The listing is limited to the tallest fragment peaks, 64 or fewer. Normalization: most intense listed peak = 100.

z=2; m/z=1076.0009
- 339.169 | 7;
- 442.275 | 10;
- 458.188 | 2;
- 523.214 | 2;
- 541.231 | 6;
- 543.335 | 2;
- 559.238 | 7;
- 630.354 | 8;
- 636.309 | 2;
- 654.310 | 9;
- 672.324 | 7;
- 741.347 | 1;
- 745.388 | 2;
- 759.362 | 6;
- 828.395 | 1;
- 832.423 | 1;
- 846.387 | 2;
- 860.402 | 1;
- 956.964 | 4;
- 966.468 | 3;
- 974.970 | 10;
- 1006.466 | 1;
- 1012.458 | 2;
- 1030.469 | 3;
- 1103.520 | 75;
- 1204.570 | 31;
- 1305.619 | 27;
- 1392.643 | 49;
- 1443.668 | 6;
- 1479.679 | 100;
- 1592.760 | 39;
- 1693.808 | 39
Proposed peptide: SDPSATLSSTTPC(+71.04)SDSTPLGR 90%
Mods: propionamide on C13 | Molecular formula: C86H143N25O37S | Monoisotopic mass: 2149.9797 Da | Error: +3.5 ppm | Share of listed intensity explained: 95% | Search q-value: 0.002 | Precursor neutral mass: 2149.987 Da
Annotated peaks:
442.28  y4
543.34  y5
630.35  y6
745.39  y7
832.42  y8
1006.47  y9
1103.52  y10
1204.57  y11
1305.62  y12
1392.64  y13
1479.68  y14
1592.76  y15
1693.81  y16
974.97  y19++
458.19  b5
559.24  b6
672.32  b7
759.36  b8
846.39  b9
966.47  y19-NH3++
541.23  b6-H2O
654.31  b7-H2O
741.35  b8-H2O
1030.47  b11-H2O

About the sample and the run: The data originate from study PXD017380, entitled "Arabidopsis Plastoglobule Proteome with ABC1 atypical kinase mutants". Sample organism: Arabidopsis thaliana. The sample: strain: Col-0; time: 2.5 weeks growth; medium: soil, 16 hour photoperiod. The digest was prepared with trypsin. The data come from Q Exactive.